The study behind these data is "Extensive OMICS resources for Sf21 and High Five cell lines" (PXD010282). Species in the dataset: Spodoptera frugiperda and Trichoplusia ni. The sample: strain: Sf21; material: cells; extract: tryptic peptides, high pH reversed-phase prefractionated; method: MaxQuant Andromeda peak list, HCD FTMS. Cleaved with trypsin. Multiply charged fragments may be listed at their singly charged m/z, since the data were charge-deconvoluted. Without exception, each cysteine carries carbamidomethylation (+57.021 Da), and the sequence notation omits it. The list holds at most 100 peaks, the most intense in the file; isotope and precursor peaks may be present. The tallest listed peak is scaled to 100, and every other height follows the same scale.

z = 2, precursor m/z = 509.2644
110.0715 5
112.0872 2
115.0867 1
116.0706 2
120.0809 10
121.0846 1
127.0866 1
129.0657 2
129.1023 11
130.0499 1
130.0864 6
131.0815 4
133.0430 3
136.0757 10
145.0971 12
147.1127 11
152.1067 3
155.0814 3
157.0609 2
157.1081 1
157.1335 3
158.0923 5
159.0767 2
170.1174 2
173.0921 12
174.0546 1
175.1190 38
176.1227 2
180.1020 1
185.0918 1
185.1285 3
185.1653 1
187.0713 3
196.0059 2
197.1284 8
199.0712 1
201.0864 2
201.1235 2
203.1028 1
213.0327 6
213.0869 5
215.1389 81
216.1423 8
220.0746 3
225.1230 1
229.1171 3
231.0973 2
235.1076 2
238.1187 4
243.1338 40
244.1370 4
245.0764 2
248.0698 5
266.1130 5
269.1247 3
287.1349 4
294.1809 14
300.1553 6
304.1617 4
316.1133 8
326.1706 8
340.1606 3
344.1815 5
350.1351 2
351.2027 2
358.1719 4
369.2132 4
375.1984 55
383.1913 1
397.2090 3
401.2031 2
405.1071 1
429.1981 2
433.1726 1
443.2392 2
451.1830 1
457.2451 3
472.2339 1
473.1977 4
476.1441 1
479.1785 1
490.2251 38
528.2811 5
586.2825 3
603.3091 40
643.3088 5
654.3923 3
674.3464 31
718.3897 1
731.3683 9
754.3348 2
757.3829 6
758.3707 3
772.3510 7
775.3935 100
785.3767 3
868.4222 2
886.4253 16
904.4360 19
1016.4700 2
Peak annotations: 775.3935 [y7], 215.1389 [a2], 375.1984 [y3], 603.3091 [y5], 243.1338 [b2], 175.1190 [y1], 490.2251 [y4], 674.3464 [y6], 904.4360 [y8], 886.4253 [y8-H2O], 145.0971 [internal-TA-CO], 173.0921 [internal-TA], 326.1706 [b3-H2O], 316.1133 [internal-DAE], 216.1423 [a2 M+1], 757.3829 [y7-H2O], 300.1553 [internal-ALD], 344.1815 [b3], 158.0923 [y1-NH3], 213.0869 [internal-ET-H2O], 287.1349 [y2-NH3], 473.1977 [y4-NH3], 304.1617 [y2], 244.1370 [b2 M+1], 358.1719 [y3-NH3], 187.0713 [internal-DA], 157.1335 [internal-AL-CO], 758.3707 [y7-NH3], 586.2825 [y5-NH3], 397.2090 [b4-H2O], 155.0814 [internal-TA-H2O], 185.1285 [internal-AL], 229.1171 [internal-LD], 201.0864 [internal-AE], 401.2031 [internal-TALD], 176.1227 [y1 M+1], 112.0872 [imm(R-NH3)], 231.0973 [internal-ET], 159.0767 [internal-DA-CO], 429.1981 [internal-LDAE], 201.1235 [internal-LD-CO], 157.1081 [y1-H2O], 225.1230 [b2-H2O], 203.1028 [internal-ET-CO]
Rank 1: LETALDAER
Certainty: 0.99
Mods: none; Molecular formula: C42H72N12O17; Theoretical neutral mass: 1016.5138 Da; Matched intensity: 75%; Bond coverage: 8 of 8; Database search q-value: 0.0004; Order not fixed by the main ion series: none